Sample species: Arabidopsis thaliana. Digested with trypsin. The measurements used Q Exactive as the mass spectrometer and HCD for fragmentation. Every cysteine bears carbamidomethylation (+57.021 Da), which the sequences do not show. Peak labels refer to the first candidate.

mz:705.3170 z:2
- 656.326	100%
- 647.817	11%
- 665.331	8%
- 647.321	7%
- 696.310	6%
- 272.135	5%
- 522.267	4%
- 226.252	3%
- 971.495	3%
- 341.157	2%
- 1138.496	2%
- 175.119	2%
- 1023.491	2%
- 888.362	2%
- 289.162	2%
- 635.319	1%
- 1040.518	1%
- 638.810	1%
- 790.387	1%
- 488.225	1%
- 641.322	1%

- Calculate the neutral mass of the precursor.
  First m/z − 1.00728, then × 2: 1408.619 Da.

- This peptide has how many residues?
  It contains 11 residues.

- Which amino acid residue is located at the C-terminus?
  Arginine (R).

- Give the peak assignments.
  175.119: y1
522.267: y4
971.495: y8
1138.496: y9
272.135: b2
888.362: b7
1040.518: y9-H3PO4
341.157: b3-H3PO4
488.225: b4-H3PO4
790.387: b7-H3PO4
656.326: precursor-H3PO4^2+
696.310: precursor-H2O^2+

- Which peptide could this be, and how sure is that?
    RDS[Phospho]FSSKPYSR [98%]

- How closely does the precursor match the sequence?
  The m/z calculates to 705.3141, so the error is +4.1 ppm.

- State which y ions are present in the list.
  y1, y4, y8 and y9.

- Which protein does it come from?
  BSD domain-containing protein (At1g03350, A0A178W020), residues 141 to 151; the same sequence is also encoded elsewhere (other genes: 3).

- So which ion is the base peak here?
  m/z 656.326 represents precursor-H3PO4^2+, namely the whole peptide after loss of phosphoric acid.